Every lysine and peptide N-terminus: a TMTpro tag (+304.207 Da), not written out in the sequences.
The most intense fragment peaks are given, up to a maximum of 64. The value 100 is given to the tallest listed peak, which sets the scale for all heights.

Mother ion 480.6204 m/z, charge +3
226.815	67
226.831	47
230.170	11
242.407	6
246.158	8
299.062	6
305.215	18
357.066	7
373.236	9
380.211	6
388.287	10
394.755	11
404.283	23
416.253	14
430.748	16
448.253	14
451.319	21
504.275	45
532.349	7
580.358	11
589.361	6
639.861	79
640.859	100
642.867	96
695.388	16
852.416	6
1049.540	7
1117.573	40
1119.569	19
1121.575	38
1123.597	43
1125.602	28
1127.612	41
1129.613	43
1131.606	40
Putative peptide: VQGRDEK, highly likely
Formula: C49[13C]14H108N14[15N]4O19 | Bonds covered: 5 of 6 | Species: Bdellovibrio bacteriovorus | Observed mass: 1438.839 Da
Peak annotations:
mz,ion
451.32,y1
580.36,y2
695.39,y3
404.28,b1
589.36,b3
373.24,b4²⁺
430.75,b5²⁺
305.22,cleaved tag

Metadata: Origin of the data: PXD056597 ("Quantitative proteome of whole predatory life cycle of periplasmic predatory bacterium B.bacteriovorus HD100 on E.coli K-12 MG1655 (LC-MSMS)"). Origin (species): Bdellovibrio bacteriovorus HD100. Sample conditions: strain: HD100 and K-12 MG1655; material: cell pellet; genotype: wild type; medium: Ca/HEPES buffer. Cleavage enzyme: trypsin. Spectrometer: Orbitrap Fusion Lumos.